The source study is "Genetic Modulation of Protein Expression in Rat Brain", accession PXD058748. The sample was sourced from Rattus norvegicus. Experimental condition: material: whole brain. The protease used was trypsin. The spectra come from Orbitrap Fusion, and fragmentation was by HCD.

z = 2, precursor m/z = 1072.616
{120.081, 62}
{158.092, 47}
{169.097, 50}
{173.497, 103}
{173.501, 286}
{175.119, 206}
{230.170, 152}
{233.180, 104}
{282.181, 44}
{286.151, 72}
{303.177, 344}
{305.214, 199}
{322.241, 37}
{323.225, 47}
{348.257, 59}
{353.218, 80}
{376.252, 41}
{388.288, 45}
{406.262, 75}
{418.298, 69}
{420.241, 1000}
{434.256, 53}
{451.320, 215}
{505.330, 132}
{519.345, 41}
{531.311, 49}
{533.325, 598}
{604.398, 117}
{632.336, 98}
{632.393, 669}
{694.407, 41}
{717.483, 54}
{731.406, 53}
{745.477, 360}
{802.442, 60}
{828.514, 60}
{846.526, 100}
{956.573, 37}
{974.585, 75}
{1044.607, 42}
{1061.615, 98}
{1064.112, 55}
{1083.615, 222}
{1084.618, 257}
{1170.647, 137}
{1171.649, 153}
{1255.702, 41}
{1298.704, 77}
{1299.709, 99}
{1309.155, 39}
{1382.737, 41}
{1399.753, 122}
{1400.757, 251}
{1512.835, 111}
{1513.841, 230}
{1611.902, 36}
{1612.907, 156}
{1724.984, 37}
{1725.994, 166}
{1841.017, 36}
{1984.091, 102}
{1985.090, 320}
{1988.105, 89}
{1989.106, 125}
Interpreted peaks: 175.119 (y1) | 303.177 (y2) | 632.336 (y5) | 731.406 (y6) | 802.442 (y7) | 1083.615 (y10) | 1170.647 (y11) | 1298.704 (y12) | 1399.753 (y13) | 1512.835 (y14) | 1611.902 (y15) | 1724.984 (y16) | 420.241 (b1) | 533.325 (b2) | 632.393 (b3) | 745.477 (b4) | 846.526 (b5) | 974.585 (b6) | 1061.615 (b7) | 158.092 (y1-NH3) | 286.151 (y2-NH3) | 1382.737 (y13-NH3) | 828.514 (b5-H2O) | 956.573 (b6-H2O) | 505.330 (a2) | 604.398 (a3) | 717.483 (a4) | 1064.112 (precursor-NH3++) | 169.097 (int. PA) | 282.181 (int. PAL) | 353.218 (int. PALA) | 305.214 (intact tag) | 1084.618 (y10 isotope) | 1171.649 (y11 isotope) | 1299.709 (y12 isotope)
Matches:
1. [TMTpro]-DIVLTQSPALAVSLEQR, 0.99
Mods: a TMTpro tag on the N-terminus; Molecular formula: C88[13C]7H163N23[15N]2O30; Theoretical neutral mass: 2143.2173 Da; Intensity explained: 66%; Cleavages seen: 12 of 16; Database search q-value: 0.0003; Protein: Immunoglobulin kappa variable like 14 (Igkvl11, F1LUS1); Neutral mass: 2143.217 Da; Order not fixed by the main ion series: P8-L10, S13-E15